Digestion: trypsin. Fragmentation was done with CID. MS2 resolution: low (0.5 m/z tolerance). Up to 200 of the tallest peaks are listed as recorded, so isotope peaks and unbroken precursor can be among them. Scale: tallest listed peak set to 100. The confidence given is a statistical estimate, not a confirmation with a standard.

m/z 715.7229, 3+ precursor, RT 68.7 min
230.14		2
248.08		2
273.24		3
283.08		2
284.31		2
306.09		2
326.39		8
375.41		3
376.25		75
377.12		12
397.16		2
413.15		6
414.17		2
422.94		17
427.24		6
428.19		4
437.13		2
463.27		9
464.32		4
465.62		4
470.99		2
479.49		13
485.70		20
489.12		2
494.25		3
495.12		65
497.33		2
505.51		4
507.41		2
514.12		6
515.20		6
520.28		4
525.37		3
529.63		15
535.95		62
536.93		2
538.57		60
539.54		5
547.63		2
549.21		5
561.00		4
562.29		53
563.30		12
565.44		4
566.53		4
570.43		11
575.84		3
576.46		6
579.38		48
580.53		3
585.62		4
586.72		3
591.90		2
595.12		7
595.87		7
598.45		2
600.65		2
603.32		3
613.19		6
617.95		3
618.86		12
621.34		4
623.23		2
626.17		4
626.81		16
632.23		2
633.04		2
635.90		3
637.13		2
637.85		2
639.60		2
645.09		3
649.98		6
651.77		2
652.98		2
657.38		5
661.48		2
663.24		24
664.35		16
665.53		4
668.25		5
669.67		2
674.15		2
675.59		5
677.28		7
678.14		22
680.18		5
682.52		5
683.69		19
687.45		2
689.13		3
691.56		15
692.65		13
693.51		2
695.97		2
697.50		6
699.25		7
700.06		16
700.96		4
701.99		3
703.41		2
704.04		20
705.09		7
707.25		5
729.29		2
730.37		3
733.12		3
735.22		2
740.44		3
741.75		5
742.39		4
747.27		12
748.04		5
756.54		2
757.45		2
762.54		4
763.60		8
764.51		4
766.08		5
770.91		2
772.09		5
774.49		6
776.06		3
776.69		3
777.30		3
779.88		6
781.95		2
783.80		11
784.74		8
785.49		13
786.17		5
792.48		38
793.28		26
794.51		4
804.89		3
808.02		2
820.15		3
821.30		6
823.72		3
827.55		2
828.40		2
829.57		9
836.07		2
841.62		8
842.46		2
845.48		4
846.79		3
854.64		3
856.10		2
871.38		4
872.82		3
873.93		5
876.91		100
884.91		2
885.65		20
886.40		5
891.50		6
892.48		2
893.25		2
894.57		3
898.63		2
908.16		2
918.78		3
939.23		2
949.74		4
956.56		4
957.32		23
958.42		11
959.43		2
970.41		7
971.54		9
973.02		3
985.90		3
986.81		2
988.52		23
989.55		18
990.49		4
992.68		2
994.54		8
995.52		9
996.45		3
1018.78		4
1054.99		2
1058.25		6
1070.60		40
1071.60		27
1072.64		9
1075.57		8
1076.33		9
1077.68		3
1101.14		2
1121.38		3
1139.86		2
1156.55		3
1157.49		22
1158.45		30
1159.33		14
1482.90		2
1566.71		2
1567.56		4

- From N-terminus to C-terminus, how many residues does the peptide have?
  The peptide is 15 residues long.

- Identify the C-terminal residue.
  It is lysine (K).

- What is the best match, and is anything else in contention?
  [TMT6plex]-GSEEDPLLSPVETWK[TMT6plex]
ID confidence: very strong

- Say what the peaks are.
  376.25: y1 | 562.29: y2 | 663.24: y3 | 891.50: y5 | 988.52: y6 | 1075.57: y7 | 538.57: y7 2+ | 700.06: y10 2+ | 747.27: b5 | 957.32: b7 | 479.49: b7 2+ | 1070.60: b8 | 535.95: b8 2+ | 1157.49: b9 | 579.38: b9 2+ | 885.65: b14 2+ | 971.54: y6-NH3 | 570.43: b9-H2O 2+ | 618.86: b10-H2O 2+ | 792.48: y4 or b13 2+ | 377.12: y1 isotope | 563.30: y2 isotope | 892.48: y5 isotope | 958.42: b7 isotope | 1071.60: b8 isotope

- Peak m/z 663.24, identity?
  The peak at m/z 663.24 is y3: the last 3 residues (TWK), charge 1+.

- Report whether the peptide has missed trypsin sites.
  The peptide contains none.

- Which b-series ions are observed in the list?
  b5, b7, b8, b9 and b14.

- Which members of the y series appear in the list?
  y1, y2, y3, y5, y6, y7 and y10.